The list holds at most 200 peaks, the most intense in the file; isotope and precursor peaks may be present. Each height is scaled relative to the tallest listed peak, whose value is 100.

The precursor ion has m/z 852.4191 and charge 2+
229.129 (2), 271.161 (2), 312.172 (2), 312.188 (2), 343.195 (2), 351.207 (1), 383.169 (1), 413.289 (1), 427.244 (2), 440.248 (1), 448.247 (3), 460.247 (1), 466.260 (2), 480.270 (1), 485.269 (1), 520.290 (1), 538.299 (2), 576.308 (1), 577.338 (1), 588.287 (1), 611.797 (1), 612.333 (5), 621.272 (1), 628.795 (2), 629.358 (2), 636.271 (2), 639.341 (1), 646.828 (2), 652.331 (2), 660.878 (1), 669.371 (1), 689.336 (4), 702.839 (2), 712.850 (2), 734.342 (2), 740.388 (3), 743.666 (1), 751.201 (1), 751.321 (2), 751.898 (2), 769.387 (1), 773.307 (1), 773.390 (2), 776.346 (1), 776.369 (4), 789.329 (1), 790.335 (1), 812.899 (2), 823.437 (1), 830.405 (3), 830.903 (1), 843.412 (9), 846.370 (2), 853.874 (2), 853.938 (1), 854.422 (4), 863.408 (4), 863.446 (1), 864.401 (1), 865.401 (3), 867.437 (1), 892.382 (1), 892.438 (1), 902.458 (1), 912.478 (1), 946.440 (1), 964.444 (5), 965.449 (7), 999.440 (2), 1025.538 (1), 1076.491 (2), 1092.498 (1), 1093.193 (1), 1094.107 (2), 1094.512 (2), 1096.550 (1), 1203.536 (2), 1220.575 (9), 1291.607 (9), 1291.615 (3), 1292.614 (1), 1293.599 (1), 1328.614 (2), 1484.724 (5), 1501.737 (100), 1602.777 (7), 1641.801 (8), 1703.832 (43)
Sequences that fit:
- TTPLAQQTSSTEFHR | 0.99
Modified residues: none; Monoisotopic mass: 1702.8275 Da; Precursor neutral mass: 1702.824 Da; Residues the ladder does not order: E12-F13, H14-R15
Fragment assignments: 312.172 = y2, 312.188 = internal TPL, 466.260 = b5-18, 538.299 = internal PLAQQ, 588.287 = y4, 612.333 = b6, 639.341 = internal PLAQQT, 689.336 = y5, 702.839 = y12^2, 740.388 = b7, 776.369 = y6, 823.437 = b8-18, 843.412 = prec-18^2, 846.370 = y7-17, 863.408 = y7, 946.440 = y8-18, 964.444 = y8, 1092.498 = y9, 1203.536 = y10-17, 1220.575 = y10, 1291.607 = y11, 1292.614 = y11+i, 1484.724 = y13-17, 1501.737 = y13, 1602.777 = y14, 1703.832 = prec

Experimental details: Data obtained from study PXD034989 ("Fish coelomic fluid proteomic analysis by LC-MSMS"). The enzyme used for digestion was trypsin. Source instrument: timsTOF Pro.